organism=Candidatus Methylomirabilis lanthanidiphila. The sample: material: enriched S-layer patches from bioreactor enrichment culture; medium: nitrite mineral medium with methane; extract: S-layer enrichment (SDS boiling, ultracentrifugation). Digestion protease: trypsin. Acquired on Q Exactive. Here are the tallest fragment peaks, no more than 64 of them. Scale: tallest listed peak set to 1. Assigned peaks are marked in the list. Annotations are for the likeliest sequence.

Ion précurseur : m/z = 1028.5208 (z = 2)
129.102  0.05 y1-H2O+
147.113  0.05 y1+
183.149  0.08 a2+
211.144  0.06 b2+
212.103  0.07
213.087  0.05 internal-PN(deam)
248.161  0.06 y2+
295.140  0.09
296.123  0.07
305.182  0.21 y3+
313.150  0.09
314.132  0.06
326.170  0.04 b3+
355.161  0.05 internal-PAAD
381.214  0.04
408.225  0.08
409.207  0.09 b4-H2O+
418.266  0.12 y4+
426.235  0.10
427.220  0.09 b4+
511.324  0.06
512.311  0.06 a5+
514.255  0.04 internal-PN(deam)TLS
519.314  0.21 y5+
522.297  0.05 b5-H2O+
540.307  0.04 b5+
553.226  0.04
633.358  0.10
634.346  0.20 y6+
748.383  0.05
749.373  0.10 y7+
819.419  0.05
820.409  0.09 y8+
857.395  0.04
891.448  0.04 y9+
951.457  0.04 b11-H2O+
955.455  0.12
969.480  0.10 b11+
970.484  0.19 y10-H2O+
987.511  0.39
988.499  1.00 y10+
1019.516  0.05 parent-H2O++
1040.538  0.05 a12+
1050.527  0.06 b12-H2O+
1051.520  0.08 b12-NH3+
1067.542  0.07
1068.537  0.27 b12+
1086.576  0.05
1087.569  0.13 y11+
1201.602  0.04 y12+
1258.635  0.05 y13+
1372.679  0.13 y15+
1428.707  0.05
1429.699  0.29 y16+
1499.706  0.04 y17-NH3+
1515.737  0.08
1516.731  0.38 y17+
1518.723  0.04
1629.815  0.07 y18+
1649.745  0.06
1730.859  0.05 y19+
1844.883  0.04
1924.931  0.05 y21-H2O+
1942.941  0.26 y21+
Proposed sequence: LPN(deam)TLSGGGGNVPAADN(deam)TLGTK
Match probability: 0.99
Modifications: deamidation on N3 and deamidation on N17
Formula: C86H142N24O34
Precursor error: +7.3 ppm
Share of listed intensity explained: 74%
Bonds covered: 20 of 21
Protein match: IPTL-CTERM protein sorting domain-containing protein (MELA_00855, A0A564ZIL9)
Residues: 150-171
Taxon: Candidatus Methylomirabilis
Order not shown by the fragments: none